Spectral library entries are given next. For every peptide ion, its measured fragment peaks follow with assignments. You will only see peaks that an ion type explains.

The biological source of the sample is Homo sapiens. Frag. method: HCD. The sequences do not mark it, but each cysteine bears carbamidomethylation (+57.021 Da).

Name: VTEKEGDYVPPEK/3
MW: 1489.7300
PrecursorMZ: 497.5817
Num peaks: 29
129.102 13 y(1)-H2O
130.086 2 y(1)-NH3
136.075 19 Imm-Y
147.112 5 y(1)
173.128 9 a(2)
201.123 7 b(2)
203.102 2 int. TE-CO
227.102 4 int. PE
231.096 2 int. TE
235.633 13 y(4) 2+
258.144 4 y(2)-H2O
276.154 3 y(2)
324.154 4 int. PPE
355.197 7 y(3)-H2O
373.207 21 y(3)
452.250 6 y(4)-H2O
470.260 100 y(4)
569.332 4 y(5)
581.290 8 y(10) 2+
636.807 5 y(11)-H2O 2+
645.812 4 y(11) 2+
646.313 5 y(11) 2+ isotope
696.335 16 y(12) 2+
732.395 3 y(6)
741.340 2 b(7)-H2O
759.350 12 b(7)
894.415 2 a(8)
922.411 26 b(8)
1033.480 6 y(9)
Probability correct: 99%

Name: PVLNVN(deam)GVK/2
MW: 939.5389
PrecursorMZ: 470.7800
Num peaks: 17
129.103 18 y(1)-H2O
130.087 12 y(1)-NH3
147.114 27 y(1)
169.134 100 a(2)
197.130 44 b(2)
200.141 2 int. LN-CO
214.118 2 int. NV
228.136 4 int. LN
246.183 4 y(2)
303.203 26 y(3)
310.214 5 b(3)
418.230 31 y(4)
517.301 15 y(5)
631.347 18 y(6)
678.344 3 b(7)-NH3
744.429 98 y(7)
843.497 29 y(8)
Probability correct: 99%